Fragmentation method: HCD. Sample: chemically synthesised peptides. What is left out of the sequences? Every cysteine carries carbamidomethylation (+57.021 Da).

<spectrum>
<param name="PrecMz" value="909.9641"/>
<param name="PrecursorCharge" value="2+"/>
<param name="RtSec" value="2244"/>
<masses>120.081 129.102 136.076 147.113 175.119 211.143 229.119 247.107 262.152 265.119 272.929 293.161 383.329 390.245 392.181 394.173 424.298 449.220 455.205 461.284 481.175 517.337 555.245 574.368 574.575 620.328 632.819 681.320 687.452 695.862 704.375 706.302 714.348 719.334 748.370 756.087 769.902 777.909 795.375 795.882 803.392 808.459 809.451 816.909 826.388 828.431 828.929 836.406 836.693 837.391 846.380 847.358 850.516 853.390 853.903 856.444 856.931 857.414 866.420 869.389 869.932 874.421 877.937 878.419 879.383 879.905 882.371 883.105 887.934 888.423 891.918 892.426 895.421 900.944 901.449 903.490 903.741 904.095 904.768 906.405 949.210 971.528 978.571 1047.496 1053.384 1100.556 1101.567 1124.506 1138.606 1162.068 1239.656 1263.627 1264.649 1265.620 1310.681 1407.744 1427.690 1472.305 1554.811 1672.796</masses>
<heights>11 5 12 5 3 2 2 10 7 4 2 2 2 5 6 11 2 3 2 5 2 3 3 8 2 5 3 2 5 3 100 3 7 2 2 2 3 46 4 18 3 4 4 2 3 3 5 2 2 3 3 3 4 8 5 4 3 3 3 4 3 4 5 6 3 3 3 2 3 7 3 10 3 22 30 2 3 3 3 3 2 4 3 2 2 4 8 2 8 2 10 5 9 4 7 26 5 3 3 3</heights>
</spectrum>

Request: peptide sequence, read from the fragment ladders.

The 2+ precursor ion, m/z 909.9641, has neutral mass 1817.914 Da.

With water plus a proton (19.018) as the starting point, the y ladder from the C-terminus reads:
y1 175.119: +156.101 = R
y2 262.152: +87.033 = S
y3 390.245: +128.093 = K
y4 461.284: +71.039 = A
y5 574.368: +113.084 = L/I
y6 687.452: +113.084 = L/I
y7 850.516: +163.064 = Y
y8 978.571: +128.055 = Q
y9 1138.606: +160.035 = C(+57.02)
y10 1239.656: +101.050 = T
y11 1310.681: +71.025 = A
y12 1407.744: +97.063 = P
y13 1554.811: +147.067 = F
From the last y ion to the whole peptide (MH+): 264.11 = a gap, perhaps T + Y

b ladder (N-terminus first), start = proton (1.007):
b2 265.119: +264.112 = a gap, perhaps T + Y
b(n) 681.320: +416.201 = an unresolved gap

Result: (264.112 Da)FPATCQYLLAKSR, incomplete where a mass is shown. Mass does not tell L from I, so L stands for either.

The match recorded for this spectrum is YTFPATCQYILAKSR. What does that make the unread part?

264.112: YT, 264.111 by calculation
Calculated mass 1817.913 Da; observed 1817.914 Da.

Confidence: 0.99
Peak assignments: 704.375 [y12++], 777.909 [y13++], 901.449 [p-NH3++], 1407.744 [y12], 136.076 [imm(Y)], 120.081 [imm(F)], 394.173 [b3-H2O], 247.107 [b2-H2O], 1239.656 [y10], 1138.606 [y9], 574.368 [y5], 1310.681 [y11], 262.152 [y2], 461.284 [y4], 390.245 [y3], 687.452 [y6], 620.328 [y10++], 828.929 [y14++ isotope], 265.119 [b2], 850.516 [y7], 175.119 [y1], 695.862 [y12-NH3++], 1554.811 [y13], 828.431 [y14++], 978.571 [y8], 681.320 [b6]